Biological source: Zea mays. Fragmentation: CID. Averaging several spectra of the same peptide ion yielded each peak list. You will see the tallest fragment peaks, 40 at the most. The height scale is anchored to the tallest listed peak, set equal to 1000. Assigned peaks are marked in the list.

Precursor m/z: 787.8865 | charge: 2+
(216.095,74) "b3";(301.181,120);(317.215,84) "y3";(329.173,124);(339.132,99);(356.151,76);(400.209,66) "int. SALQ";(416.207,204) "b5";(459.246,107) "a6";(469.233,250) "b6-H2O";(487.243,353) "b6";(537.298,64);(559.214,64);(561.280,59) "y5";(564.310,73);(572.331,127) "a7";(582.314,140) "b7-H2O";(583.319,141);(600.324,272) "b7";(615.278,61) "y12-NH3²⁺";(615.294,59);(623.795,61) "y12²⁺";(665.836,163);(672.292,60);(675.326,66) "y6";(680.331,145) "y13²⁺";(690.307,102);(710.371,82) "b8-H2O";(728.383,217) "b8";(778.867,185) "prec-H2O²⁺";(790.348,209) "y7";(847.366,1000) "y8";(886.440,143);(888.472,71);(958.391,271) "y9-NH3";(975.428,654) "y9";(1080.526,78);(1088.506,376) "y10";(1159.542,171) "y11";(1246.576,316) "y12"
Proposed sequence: GSALSALQGN[+0.9840]NDEIGK
Confidence in the match: 0.85
Close rivals: GSALSALQGNN[+0.9840]DEIGK [0.10]
Positional isomers that this scan does not fully resolve.
PTMs: deamidation on N10; Backbone bonds with an ion: 10 of 15; Residues whose order the peaks leave open: G1-A3, D12-E13, I14-K16